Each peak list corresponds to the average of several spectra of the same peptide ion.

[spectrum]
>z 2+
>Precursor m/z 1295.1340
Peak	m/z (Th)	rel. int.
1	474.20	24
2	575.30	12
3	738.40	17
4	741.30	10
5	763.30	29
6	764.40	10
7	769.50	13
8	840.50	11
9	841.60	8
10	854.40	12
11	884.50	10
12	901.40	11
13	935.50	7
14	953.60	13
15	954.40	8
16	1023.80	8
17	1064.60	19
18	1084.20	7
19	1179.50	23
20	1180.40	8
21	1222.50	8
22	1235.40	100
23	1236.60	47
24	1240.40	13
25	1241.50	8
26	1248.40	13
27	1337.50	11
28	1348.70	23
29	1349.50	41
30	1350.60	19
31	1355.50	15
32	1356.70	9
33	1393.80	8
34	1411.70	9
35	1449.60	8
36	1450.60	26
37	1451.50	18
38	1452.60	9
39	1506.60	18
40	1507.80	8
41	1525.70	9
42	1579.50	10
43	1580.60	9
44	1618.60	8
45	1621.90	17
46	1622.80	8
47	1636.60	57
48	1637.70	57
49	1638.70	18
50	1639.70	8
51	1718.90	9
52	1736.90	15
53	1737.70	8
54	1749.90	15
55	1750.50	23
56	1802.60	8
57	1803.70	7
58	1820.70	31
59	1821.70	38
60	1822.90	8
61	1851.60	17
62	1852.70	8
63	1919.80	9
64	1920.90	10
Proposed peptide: LAAEEGVVALGETGLDYYYTPETK
Est. probability: 99%
Chemical formula: C117H177N25O41; Explained intensity: 55%; Cleavages seen: 13 of 23; Protein: Uncharacterized metal-dependent hydrolase YcfH (ycfH, P0AFQ7)
Fragment assignments: [(1636.60, "y14+"), (1637.70, "y14+ 13C"), (1349.50, "y11+"), (1821.70, "y16+ 13C"), (1820.70, "y16+"), (1450.60, "y12+"), (474.20, "y4+"), (1179.50, "y9+"), (1064.60, "y8+"), (1350.60, "y11+ 13C"), (1451.50, "y12+ 13C"), (738.40, "y6+"), (1851.60, "b18+"), (1749.90, "y15+"), (953.60, "b10+"), (769.50, "b8+"), (1240.40, "b13+"), (575.30, "y5+"), (840.50, "b9+"), (901.40, "y7+"), (741.30, "a8+"), (1579.50, "y13+"), (1920.90, "y17+ 13C"), (1525.70, "b16+"), (1580.60, "y13+ 13C"), (1919.80, "y17+"), (1618.60, "y14-H2O+"), (1852.70, "b18+ 13C"), (1180.40, "y9+ 13C"), (1241.50, "b13+ 13C"), (954.40, "b10+ 13C"), (1222.50, "b13-H2O+"), (1393.80, "b15-NH3+"), (935.50, "b10-H2O+")]

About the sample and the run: Taxonomy: Escherichia coli. Fragmented by CID. MS2 resolution: low (0.5 m/z tolerance).